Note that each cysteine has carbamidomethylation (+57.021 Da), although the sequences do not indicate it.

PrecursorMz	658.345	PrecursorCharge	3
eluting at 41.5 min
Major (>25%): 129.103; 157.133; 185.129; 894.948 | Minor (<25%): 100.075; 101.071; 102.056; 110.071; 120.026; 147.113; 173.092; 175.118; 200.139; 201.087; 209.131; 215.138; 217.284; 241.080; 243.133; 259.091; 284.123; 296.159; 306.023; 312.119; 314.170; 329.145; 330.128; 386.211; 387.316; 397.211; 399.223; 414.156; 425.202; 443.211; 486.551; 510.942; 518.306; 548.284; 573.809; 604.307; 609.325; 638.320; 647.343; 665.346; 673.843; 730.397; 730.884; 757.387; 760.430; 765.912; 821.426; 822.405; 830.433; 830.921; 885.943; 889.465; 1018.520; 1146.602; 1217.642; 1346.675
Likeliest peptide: ALEEALEAKEELERTNK
Conf.: secure
Theoretical neutral mass: 1972.0113 Da | Share of listed intensity explained: 85% | Bond coverage: 13 of 16 | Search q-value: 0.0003 | Taxon: Homo sapiens | Precursor neutral mass: 1972.013 Da | Order not fixed by the main ion series: A1-L2, R14-N16
Fragment annotation: 102.056 is imm. E, 129.103 is y1-H2O+, 147.113 is y1+, 157.133 is a2+, 173.092 is y3-NH3++, 185.129 is b2+, 200.139 is internal AK, 201.087 is internal EA, 215.138 is internal LE-CO, 241.080 is internal EE-H2O, 243.133 is internal LE, 259.091 is internal EE, 296.159 is b3-H2O+, 312.119 is internal EEA-H2O, 314.170 is b3+, 330.128 is internal EEA, 425.202 is b4-H2O+, 443.211 is b4+, 518.306 is y4+, 573.809 is y9++, 609.325 is y10++, 647.343 is y5+, 665.346 is y11-NH3++, 673.843 is y11++, 730.397 is y12++, 757.387 is y13-NH3++, 760.430 is y6+, 765.912 is y13++, 821.426 is y14-H2O++, 830.433 is y14++, 885.943 is y15-H2O++, 889.465 is y7+, 894.948 is y15++, 1018.520 is y8+, 1146.602 is y9+, 1217.642 is y10+, 1346.675 is y11+

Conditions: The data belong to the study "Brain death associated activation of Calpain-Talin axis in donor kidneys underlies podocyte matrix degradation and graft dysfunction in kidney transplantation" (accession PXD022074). Sample from Homo sapiens. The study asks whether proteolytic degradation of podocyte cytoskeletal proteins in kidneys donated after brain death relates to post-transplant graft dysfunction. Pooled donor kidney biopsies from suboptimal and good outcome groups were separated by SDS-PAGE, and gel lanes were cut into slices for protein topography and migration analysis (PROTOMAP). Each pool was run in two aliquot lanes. The protease here was trypsin. Which instrument? Q Exactive HF.